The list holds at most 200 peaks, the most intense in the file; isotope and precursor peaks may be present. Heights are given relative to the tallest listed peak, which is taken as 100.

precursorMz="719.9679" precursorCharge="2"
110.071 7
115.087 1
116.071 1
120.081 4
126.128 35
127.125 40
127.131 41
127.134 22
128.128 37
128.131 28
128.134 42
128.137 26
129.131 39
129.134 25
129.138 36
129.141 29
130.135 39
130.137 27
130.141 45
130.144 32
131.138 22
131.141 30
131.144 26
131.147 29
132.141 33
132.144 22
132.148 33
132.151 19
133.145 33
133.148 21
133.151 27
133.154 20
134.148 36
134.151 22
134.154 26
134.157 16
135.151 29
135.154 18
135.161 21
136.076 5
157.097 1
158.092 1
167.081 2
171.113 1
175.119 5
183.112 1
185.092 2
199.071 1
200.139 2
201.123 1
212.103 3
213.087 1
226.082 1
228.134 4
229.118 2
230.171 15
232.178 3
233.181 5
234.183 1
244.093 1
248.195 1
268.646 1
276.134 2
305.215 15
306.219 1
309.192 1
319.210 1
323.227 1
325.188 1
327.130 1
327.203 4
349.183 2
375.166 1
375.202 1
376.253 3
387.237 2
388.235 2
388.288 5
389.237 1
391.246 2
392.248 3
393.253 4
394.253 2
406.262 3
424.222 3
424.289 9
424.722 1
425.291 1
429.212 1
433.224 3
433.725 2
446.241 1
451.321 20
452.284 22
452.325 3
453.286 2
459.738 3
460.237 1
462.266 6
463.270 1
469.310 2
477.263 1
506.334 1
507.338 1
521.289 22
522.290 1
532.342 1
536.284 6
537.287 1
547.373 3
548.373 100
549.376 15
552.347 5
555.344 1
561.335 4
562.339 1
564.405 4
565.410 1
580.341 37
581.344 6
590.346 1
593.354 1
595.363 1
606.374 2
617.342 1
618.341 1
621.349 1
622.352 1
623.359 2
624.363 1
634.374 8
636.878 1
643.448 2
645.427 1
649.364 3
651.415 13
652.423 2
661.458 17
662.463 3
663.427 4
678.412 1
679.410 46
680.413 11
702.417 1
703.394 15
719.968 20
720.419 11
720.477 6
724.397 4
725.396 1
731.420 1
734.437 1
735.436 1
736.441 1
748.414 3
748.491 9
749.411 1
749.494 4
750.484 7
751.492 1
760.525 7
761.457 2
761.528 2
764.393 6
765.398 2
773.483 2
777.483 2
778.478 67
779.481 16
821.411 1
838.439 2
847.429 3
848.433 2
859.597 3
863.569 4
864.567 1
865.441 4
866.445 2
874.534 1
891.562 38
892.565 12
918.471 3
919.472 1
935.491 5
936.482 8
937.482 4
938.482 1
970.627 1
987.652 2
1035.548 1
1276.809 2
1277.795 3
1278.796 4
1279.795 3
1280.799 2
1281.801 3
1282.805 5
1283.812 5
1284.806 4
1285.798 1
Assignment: [TMTpro]-FQVVIPK[TMTpro], probability 99%
Modifications: a TMTpro tag on the N-terminus and a TMTpro tag on K7 | Formula: C57[13C]14H117N11[15N]4O15 | Theoretical neutral mass: 1437.9205 Da | Precursor mass error: +0.5 ppm | Share of listed intensity explained: 81% | Bonds covered: 6 of 6 | Measured neutral mass: 1437.921 Da
Peak identities:
* 120.081 = F immonium
* 126.128 = reporter
* 127.125 = reporter
* 127.131 = reporter
* 127.134 = reporter
* 128.128 = reporter
* 128.131 = reporter
* 128.134 = reporter
* 128.137 = reporter
* 129.131 = reporter
* 129.134 = reporter
* 129.138 = reporter
* 129.141 = reporter
* 130.135 = reporter
* 130.137 = reporter
* 130.141 = reporter
* 130.144 = reporter
* 131.138 = reporter
* 131.141 = reporter
* 131.144 = reporter
* 131.147 = reporter
* 132.141 = reporter
* 132.144 = reporter
* 132.148 = reporter
* 132.151 = reporter
* 133.145 = reporter
* 133.148 = reporter
* 133.151 = reporter
* 133.154 = reporter
* 134.148 = reporter
* 134.151 = reporter
* 134.154 = reporter
* 134.157 = reporter
* 135.151 = reporter
* 135.154 = reporter
* 135.161 = reporter
* 200.139 = internal QV-CO
* 228.134 = internal QV
* 305.215 = cleaved tag
* 306.219 = cleaved tag 13C
* 327.203 = internal QVV
* 424.289 = a1
* 425.291 = a1 13C
* 451.321 = y1
* 452.284 = b1
* 452.325 = y1 13C
* 453.286 = b1 13C
* 548.373 = y2
* 549.376 = y2 13C
* 552.347 = a2
* 580.341 = b2
* 581.344 = b2 13C
* 643.448 = y3-H2O
* 651.415 = a3
* 652.423 = a3 13C
* 661.458 = y3
* 662.463 = y3 13C
* 679.410 = b3
* 680.413 = b3 13C
* 719.968 = parent^2
* 750.484 = a4
* 751.492 = a4 13C
* 760.525 = y4
* 761.457 = b4-NH3
* 761.528 = y4 13C
* 778.478 = b4
* 779.481 = b4 13C
* 859.597 = y5
* 863.569 = a5
* 864.567 = a5 13C
* 874.534 = b5-NH3
* 891.562 = b5
* 892.565 = b5 13C
* 970.627 = y6-NH3
* 987.652 = y6

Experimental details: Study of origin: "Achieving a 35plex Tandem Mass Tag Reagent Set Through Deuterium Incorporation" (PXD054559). The biological source of the sample is Homo sapiens. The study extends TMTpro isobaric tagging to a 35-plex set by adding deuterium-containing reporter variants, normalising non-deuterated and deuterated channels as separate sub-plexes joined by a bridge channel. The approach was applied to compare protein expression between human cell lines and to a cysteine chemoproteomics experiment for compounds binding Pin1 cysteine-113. Sample details: material: cells. Protein cleavage by trypsin. For these spectra the fragmentation method was HCD.